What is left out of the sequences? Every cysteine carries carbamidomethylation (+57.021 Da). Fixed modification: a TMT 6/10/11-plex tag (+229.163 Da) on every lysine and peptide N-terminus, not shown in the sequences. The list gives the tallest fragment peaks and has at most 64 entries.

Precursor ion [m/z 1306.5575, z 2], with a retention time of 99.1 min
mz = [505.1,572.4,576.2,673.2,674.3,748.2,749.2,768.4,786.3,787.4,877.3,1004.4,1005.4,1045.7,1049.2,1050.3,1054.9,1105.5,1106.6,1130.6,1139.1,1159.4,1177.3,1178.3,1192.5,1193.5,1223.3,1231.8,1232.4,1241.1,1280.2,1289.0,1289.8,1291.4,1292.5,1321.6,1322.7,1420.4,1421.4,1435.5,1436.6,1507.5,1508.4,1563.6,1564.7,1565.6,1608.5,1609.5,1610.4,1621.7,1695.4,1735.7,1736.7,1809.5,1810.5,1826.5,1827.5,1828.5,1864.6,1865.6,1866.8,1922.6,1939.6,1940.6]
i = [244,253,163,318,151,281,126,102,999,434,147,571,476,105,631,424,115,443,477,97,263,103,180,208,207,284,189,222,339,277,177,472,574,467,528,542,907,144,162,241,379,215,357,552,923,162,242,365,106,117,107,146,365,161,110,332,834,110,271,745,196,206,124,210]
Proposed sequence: DNLTLW[+31.9898]TSENQGDEGDAGEGEN [0.90]
Mods: dioxidation on W6 | Elemental formula: C102[13C]4H159N28[15N]O48 | Calculated monoisotopic mass: 2611.0997 Da | Backbone bonds with an ion: 13 of 21 | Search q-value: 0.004 | Protein: 14-3-3 protein beta/alpha (Ywhab, Q9CQV8) | Organism: Mus musculus | Observed mass: 2611.100 Da | Order not fixed by the main ion series: D1-L3, G12-D13, G15-D16, G18-N22
Fragment matches: y5 = 505.1, b3 = 572.4, y6 = 576.2, b4 = 673.2, b4 isotope = 674.3, y8 = 748.2, y8 isotope = 749.2, b5-H2O = 768.4, b5 = 786.3, b5 isotope = 787.4, y9 = 877.3, b6 = 1004.4, y11 = 1049.2, y11 isotope = 1050.3, b7 = 1105.5, y12 = 1177.3, b8 = 1192.5, y13 = 1291.4, b9 = 1321.6, y14 = 1420.4, b10 = 1435.5, y15 = 1507.5, b11 = 1563.6, y16 = 1608.5, b13 = 1735.7, y17-NH3 = 1809.5, y17-NH3 isotope = 1810.5, y17 = 1826.5, b14 = 1864.6, y18-NH3 = 1922.6, y18 = 1939.6

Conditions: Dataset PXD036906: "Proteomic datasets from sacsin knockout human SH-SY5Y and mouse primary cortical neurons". The sample was sourced from Mus musculus. Proteins were cut into peptides with trypsin. MS/MS fragmentation: CID. MS2 resolution: low (0.5 m/z tolerance).